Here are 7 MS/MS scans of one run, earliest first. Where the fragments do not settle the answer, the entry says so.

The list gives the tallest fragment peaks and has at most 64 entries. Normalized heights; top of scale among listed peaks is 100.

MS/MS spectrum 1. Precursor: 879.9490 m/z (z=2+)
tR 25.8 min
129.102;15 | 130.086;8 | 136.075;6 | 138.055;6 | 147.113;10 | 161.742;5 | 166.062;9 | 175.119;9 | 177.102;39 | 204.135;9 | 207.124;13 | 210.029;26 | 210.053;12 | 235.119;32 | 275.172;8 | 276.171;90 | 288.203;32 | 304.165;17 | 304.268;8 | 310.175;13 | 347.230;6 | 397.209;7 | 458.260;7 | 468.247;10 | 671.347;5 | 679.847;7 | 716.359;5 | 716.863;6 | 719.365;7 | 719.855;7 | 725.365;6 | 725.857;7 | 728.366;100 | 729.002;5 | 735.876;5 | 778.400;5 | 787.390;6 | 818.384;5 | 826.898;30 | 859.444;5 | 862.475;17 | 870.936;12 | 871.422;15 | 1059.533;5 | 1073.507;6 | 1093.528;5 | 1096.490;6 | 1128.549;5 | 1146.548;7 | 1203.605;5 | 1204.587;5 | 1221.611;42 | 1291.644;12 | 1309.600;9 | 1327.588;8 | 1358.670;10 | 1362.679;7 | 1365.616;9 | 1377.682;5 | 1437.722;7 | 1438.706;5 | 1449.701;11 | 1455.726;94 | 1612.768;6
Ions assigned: none
Peptide matches: unassigned
Measured neutral mass: 1757.883 Da

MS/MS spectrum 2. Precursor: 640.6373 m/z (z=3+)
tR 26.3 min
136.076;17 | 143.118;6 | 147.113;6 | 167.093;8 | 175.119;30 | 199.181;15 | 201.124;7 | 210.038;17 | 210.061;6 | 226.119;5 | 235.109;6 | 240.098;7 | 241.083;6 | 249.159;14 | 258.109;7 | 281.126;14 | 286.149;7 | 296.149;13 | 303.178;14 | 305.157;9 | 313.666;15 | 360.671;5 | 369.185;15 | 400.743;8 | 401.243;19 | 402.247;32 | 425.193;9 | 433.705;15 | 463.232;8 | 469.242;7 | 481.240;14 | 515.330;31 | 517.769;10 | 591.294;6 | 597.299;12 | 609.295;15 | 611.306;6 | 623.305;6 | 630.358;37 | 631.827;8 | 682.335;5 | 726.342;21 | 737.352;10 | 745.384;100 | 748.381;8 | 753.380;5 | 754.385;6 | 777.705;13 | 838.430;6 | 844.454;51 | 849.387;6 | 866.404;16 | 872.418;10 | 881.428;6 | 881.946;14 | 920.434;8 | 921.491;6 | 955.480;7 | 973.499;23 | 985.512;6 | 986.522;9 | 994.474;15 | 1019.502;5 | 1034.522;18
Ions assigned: none
Peptide matches: no confident match
Measured neutral mass: 1918.890 Da

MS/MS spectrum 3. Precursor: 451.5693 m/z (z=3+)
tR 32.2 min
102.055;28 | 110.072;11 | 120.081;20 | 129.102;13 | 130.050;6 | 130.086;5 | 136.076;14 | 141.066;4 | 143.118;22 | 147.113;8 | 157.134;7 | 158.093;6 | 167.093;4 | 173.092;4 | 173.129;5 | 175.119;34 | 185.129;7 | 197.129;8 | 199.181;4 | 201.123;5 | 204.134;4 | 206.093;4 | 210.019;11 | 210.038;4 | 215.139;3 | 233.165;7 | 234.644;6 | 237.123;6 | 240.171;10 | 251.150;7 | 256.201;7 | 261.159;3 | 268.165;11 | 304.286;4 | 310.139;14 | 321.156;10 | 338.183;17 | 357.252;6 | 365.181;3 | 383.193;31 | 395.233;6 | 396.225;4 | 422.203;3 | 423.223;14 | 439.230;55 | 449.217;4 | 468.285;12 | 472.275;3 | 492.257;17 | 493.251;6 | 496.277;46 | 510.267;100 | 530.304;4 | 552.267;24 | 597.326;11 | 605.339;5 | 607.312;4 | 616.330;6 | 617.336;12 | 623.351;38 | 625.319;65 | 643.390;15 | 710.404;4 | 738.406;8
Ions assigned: none
Peptide matches: none found
Measured neutral mass: 1351.686 Da

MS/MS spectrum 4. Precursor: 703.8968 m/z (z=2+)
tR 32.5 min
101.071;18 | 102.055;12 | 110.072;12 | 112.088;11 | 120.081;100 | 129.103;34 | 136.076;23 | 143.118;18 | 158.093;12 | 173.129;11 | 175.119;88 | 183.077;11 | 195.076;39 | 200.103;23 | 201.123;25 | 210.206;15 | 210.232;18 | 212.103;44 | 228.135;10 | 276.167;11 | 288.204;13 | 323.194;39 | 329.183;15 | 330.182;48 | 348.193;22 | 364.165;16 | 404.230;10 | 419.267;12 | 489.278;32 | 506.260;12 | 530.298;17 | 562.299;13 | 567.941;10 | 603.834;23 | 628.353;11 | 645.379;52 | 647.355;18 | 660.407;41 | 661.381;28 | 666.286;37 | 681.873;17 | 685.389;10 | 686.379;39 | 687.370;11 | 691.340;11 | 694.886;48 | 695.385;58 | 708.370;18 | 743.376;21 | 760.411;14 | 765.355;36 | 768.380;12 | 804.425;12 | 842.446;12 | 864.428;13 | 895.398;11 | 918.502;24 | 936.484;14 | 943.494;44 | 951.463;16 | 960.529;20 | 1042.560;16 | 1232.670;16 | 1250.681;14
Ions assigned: 175.119 = y1, 645.379 = y5, 760.411 = y6, 960.529 = y8, 530.298 = y9++, 603.834 = y10++, 647.355 = y11++, 201.123 = b2, 348.193 = b3, 1232.670 = b11, 158.093 = y1-NH3, 628.353 = y5-NH3, 743.376 = y6-NH3, 842.446 = y7-NH3, 943.494 = y8-NH3, 1042.560 = y9-NH3, 330.182 = b3-H2O, 173.129 = a2, 694.886 = prec-H2O++, 695.385 = prec-NH3++, 228.135 = int NL, 112.088 = R-NH3 immonium, 120.081 = F immonium
Peptide matches:
#1 LSFVTVDSNLRR	95%
Matched intensity: 46%; Bond coverage: 7 of 11; Source protein: Alpha-2-macroglobulin (A2M, Q7SIH1); Measured neutral mass: 1405.779 Da; Stretches of unproven order: T5-V6, S8-R11

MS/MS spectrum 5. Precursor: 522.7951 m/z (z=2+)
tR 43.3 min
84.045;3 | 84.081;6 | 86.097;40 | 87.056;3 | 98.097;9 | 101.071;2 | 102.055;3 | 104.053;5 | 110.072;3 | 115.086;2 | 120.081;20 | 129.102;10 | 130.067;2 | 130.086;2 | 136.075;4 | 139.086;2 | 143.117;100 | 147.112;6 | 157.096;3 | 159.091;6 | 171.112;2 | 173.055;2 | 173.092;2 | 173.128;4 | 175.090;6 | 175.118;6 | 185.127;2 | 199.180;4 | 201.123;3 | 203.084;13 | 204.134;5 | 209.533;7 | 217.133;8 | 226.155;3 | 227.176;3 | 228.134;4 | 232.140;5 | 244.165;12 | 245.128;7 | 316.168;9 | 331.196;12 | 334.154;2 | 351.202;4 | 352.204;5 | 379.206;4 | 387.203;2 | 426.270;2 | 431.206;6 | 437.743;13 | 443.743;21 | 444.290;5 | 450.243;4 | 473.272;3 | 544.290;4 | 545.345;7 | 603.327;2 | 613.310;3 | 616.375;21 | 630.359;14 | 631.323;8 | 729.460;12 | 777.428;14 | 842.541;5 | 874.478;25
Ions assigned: none
Peptide matches: none found
Measured neutral mass: 1043.576 Da

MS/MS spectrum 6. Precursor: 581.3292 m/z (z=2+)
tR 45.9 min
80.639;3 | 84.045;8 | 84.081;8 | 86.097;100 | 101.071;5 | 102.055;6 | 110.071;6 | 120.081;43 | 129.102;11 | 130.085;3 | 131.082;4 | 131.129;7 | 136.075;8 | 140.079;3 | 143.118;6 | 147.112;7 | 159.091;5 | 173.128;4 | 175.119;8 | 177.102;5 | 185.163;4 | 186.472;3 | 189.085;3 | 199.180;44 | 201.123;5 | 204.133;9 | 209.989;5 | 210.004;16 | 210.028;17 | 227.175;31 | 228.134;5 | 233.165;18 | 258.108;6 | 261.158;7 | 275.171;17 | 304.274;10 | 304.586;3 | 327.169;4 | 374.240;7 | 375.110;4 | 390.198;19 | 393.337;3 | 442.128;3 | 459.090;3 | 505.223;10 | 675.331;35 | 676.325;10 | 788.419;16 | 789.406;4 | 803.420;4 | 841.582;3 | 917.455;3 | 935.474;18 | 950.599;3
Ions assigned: none
Peptide matches: unknown
Measured neutral mass: 1160.644 Da

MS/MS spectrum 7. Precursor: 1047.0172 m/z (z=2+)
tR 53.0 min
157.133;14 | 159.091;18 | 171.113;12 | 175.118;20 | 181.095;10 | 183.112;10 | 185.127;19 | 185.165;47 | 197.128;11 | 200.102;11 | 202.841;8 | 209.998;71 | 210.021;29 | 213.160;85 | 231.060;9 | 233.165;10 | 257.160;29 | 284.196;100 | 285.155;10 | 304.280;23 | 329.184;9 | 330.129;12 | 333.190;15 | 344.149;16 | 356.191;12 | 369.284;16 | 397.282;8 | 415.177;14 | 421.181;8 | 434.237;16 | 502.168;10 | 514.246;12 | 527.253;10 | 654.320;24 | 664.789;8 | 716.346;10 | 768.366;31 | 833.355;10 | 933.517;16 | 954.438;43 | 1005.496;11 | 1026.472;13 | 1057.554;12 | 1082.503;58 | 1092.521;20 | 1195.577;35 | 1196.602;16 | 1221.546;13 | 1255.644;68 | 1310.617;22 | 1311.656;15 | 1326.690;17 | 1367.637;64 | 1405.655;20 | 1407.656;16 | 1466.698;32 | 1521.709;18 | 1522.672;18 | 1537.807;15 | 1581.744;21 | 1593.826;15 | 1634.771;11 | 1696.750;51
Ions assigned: none
Peptide matches: no reliable match
Measured neutral mass: 2092.020 Da

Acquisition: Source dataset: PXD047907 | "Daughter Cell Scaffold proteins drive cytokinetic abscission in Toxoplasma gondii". Sample: Toxoplasma gondii GT1. Enzyme: trypsin. The mass spectrometer was Q Exactive.